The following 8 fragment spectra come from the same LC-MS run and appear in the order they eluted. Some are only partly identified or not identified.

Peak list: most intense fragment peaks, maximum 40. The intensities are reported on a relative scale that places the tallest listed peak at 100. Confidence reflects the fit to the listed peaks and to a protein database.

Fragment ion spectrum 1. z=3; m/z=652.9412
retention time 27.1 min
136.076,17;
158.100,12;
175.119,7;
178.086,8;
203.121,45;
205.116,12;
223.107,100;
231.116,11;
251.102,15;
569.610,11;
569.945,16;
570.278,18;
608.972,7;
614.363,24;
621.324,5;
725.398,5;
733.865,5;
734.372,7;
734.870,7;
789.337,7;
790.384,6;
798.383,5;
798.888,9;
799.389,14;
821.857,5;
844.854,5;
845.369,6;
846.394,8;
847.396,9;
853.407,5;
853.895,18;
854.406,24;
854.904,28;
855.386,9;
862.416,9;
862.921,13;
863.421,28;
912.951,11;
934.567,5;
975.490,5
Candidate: SYEDDDDM[+15.9949]DLQPNKQK
Confidence: 60%
Peak annotations:
  136.076 imm Y
  223.107 a2
  251.102 b2
  614.363 y5
  725.398 y6-NH3
  789.337 y13²⁺
  844.854 y14-H2O²⁺

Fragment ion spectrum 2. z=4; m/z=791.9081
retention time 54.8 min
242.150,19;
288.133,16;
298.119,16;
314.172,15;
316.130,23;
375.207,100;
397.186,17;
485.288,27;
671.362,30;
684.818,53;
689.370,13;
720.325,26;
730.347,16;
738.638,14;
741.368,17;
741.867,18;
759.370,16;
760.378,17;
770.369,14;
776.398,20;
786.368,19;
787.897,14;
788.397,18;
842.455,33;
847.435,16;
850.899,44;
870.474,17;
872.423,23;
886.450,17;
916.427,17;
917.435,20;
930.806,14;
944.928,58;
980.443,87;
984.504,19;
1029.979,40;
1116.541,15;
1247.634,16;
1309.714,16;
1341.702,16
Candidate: NVTGHYISPFHDIPLKVNSKEENGIPMK
Confidence: 90%
Formula: C142H222N38O42S; Theoretical neutral mass: 3163.6125 Da; Bonds covered: 8 of 27; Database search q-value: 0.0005; From protein: Inorganic pyrophosphatase 2, mitochondrial (PPA2, Q9H2U2); Location: 54-81
Peak annotations:
  375.207 y3
  684.818 b12²⁺
  788.397 y7
  842.455 y15²⁺
  872.423 b8
  917.435 y8
  930.806 b25³⁺
  984.504 y26³⁺
  1116.541 b10

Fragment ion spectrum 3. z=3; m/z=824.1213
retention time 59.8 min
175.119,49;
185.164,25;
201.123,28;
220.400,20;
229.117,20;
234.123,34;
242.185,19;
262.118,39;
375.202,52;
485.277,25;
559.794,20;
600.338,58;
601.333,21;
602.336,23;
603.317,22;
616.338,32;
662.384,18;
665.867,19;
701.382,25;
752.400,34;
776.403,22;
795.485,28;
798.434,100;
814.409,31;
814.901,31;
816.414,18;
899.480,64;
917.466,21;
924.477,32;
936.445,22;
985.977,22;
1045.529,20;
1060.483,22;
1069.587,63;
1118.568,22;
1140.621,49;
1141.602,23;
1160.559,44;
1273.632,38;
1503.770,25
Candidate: LKDQADGKYVLVAGITPTPLGEGK
Confidence: 90%
Formula: C111H184N28O35; Theoretical neutral mass: 2469.3479 Da; Bonds covered: 10 of 23; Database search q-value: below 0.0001; From protein: Monofunctional C1-tetrahydrofolate synthase, mitochondrial (MTHFD1L, Q6UB35); Location: 406-429
Peak annotations:
  242.185 b2
  485.277 b4
  559.794 b10²⁺
  600.338 y6
  616.338 b11²⁺
  665.867 b12²⁺
  701.382 y7
  798.434 y8
  899.480 y9
  1069.587 y11
  1118.568 b10
  1140.621 y12
Likely also present: NFILDQTNVSAAAQR/2 at m/z 824.42, with y1 175.119, b2 262.118, b3 375.202, y6 603.317, b9 1045.529, y11 1160.559

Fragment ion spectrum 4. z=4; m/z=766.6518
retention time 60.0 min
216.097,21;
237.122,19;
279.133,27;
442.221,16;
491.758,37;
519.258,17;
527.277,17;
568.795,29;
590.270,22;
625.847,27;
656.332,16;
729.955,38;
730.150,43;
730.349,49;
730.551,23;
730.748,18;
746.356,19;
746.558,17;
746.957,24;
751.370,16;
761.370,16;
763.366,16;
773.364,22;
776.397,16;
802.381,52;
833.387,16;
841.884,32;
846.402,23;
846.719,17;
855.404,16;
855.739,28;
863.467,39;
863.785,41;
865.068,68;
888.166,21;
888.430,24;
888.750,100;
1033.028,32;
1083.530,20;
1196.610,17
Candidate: ISQM[+15.9949]PVILTPLHFDRDPLQKQPSCQR
Confidence: 60%
Peak annotations:
  590.270 y5
  863.467 y22³⁺
  1033.028 y17²⁺
  1083.530 y18²⁺
  1196.610 y20²⁺

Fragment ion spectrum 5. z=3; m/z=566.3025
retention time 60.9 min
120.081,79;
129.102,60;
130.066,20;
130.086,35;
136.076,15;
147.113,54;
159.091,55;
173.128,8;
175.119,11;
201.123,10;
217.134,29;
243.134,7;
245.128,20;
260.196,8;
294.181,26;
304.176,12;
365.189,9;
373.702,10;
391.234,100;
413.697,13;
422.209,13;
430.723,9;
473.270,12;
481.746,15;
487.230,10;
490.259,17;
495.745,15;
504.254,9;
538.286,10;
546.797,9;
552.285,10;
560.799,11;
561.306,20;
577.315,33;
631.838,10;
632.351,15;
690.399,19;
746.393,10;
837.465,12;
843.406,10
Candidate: RFKEANNFLWPFK
Confidence: 99%
Formula: C83H117N21O18; Theoretical neutral mass: 1695.8885 Da; Bonds covered: 9 of 12; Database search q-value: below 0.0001; From protein: Large ribosomal subunit protein uL30 (RPL7, P18124); Location: 200-212
Peak annotations:
  120.081 imm F
  129.102 y1-H2O
  130.086 y1-NH3
  147.113 y1
  159.091 imm W
  217.134 internal PF-CO
  245.128 internal PF
  294.181 y2
  304.176 b2
  365.189 b6-NH3²⁺
  373.702 b6²⁺
  391.234 y3
  422.209 b7-NH3²⁺
  430.723 b7²⁺
  495.745 b8-NH3²⁺
  504.254 b8²⁺
  552.285 b9-NH3²⁺
  560.799 b9²⁺
  577.315 y4
  632.351 b5
  690.399 y5
  746.393 b6
  837.465 y6
  843.406 b7-NH3

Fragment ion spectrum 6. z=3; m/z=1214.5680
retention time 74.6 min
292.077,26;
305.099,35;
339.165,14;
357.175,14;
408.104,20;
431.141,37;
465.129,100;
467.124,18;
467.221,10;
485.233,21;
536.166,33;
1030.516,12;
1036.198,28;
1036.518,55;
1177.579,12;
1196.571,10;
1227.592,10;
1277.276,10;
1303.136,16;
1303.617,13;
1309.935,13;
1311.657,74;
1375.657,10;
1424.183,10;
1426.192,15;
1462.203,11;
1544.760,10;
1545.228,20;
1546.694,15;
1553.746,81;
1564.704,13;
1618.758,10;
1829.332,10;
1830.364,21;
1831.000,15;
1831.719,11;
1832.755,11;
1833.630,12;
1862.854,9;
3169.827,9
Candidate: [+42.0106]-MMCGAPSATQPATAETQHIADQVRSQLEEKENK
Confidence: 60%
Peak annotations:
  292.077 internal MCG
  305.099 b2
  357.175 internal PSAT
  408.104 b3
  465.129 b4
  485.233 internal PSATQ
  536.166 b5
  1227.592 y21²⁺
  1303.136 y23-NH3²⁺
  1311.657 y23²⁺
  1375.657 y24²⁺
  1426.192 y25²⁺
  1544.760 y28-H2O²⁺
  1545.228 y28-NH3²⁺
  1553.746 y28²⁺

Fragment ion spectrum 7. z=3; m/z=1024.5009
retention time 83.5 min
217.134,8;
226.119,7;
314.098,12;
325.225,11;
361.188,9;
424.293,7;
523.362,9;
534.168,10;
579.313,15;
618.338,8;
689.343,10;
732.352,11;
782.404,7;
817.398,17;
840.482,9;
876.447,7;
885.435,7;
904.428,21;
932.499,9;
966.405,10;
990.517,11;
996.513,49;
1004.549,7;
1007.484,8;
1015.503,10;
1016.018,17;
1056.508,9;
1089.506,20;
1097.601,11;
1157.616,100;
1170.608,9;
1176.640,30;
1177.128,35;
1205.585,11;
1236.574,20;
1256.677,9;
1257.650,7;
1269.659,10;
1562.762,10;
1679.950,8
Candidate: DSEDSWGTWEAQPVKVVPQVETVDTLR
Confidence: 90%
Formula: C135H207N35O47; Theoretical neutral mass: 3070.4884 Da; Bonds covered: 8 of 26; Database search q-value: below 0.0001; From protein: Mitogen-activated protein kinase kinase kinase 4 (MAP3K4, Q9Y6R4); Location: 912-938
Peak annotations:
  314.098 b3-H2O
  424.293 internal PVKV
  534.168 b5
  579.313 y10²⁺
  840.482 y15²⁺
  932.499 y8
  1004.549 y18²⁺
  1097.601 y19²⁺
  1157.616 y10
  1176.640 y21²⁺
  1256.677 y11
  1269.659 y22²⁺
  1679.950 y15

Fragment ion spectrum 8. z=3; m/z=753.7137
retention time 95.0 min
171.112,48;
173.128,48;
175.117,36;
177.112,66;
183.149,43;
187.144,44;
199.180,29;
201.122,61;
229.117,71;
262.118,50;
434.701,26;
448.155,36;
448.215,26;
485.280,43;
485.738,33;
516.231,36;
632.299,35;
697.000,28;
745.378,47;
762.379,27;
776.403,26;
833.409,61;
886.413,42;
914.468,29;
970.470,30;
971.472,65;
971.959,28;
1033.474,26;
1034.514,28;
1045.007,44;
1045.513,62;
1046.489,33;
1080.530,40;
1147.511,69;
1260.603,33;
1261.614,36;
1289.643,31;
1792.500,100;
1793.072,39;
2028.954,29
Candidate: VAFDELVREMVHADVELMR
Confidence: 90%
Formula: C98H159N27O30S2; Theoretical neutral mass: 2258.1188 Da; Bonds covered: 7 of 18; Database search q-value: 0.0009; From protein: GDP-mannose 4,6 dehydratase (GMDS, O60547); Location: 349-367
Peak annotations:
  171.112 b2
  175.117 y1
  485.738 y8²⁺
  762.379 y6
  833.409 y7
  970.470 y8
  971.472 y16²⁺
  1045.007 y17²⁺
  1045.513 y17²⁺+i
  1080.530 y18²⁺
  1289.643 b11

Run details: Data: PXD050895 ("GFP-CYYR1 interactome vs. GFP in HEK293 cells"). Source species: Homo sapiens. Sample details: strain: HEK293; material: cell lysate; extract: GFP-Trap affinity pull-down. Digested with trypsin. Instrument = Q Exactive HF-X; fragmentation = HCD.